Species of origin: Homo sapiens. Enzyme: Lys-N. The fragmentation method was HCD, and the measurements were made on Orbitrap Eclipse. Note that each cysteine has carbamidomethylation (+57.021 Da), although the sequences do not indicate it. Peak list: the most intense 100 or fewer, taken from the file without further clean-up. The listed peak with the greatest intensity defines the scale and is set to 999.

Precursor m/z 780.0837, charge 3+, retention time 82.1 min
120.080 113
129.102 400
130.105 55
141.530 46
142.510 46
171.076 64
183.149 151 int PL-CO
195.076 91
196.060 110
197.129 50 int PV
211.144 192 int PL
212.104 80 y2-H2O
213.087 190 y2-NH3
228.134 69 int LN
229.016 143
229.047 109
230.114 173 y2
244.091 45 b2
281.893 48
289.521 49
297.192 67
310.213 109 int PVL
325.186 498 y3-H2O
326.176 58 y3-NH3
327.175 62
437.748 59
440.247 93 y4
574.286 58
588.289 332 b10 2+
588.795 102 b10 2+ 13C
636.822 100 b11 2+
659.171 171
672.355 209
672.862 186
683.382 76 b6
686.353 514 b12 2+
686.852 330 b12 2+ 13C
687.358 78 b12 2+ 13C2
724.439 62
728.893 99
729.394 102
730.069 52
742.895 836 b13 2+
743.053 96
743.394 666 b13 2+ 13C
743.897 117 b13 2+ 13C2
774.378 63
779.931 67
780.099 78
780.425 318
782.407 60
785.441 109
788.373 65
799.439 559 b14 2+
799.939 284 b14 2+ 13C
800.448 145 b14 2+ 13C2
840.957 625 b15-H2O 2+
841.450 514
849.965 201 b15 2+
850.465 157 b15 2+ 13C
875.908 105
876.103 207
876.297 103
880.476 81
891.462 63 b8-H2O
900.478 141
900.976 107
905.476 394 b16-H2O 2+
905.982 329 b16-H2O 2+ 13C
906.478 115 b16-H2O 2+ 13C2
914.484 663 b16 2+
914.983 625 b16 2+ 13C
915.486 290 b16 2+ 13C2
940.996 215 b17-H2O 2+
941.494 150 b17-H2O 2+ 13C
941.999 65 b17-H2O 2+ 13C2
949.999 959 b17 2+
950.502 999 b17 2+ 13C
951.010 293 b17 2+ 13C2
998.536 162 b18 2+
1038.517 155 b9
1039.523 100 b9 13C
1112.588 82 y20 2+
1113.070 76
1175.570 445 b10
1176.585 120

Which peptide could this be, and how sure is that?
NELRVAPEEHPVLLTEAPLNP (0.99)

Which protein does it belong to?
Actin, cytoplasmic 2 (ACTG1, P63261), residues 92 to 112 (not unique: other genes encoding it, 1).

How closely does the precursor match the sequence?
The theoretical value, m/z 780.0849, yields a relative error of -1.5 ppm.

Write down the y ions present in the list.
y2, y4 and y20.